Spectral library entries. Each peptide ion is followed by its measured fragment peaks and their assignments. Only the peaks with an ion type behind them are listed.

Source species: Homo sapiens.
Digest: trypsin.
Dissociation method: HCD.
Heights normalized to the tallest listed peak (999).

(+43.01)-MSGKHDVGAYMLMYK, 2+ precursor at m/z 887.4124
(129.102 701) = y1-H2O
(130.086 179) = y1-NH3
(136.076 548) = Imm-Y
(147.113 611) = y1
(186.124 161) = GK internal
(310.176 999) = y2
(441.216 692) = y3
(545.236 161) = b10 2+
(554.303 222) = y4
(584.253 111) = b5
(610.768 112) = b11 2+
(664.318 138) = y11 2+
(664.815 168) = y11 2+ iso1
(699.288 120) = b6
(848.401 156) = y6
(878.903 837) = precursor-NH3 2+
(976.455 386) = y8
(1075.533 153) = y9
(1190.552 450) = y10
(1327.612 515) = y11
P(correct): 0.99

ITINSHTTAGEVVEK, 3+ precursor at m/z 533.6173
(102.056 271) = Imm-E
(110.072 586) = Imm-H
(129.103 999) = y1-H2O
(130.087 369) = y1-NH3
(147.113 435) = y1
(187.144 693) = a2
(197.129 139) = b2-H2O
(215.139 257) = b2
(258.145 343) = y2-H2O
(276.155 210) = y2
(375.225 149) = y3
(474.292 74) = y4
(526.773 75) = y10-H2O 2+
(627.310 80) = y12-H2O 2+
(636.318 80) = y12 2+
(660.354 119) = y6
(731.396 100) = y7
(832.444 139) = y8
(933.496 193) = y9
P(correct): 0.99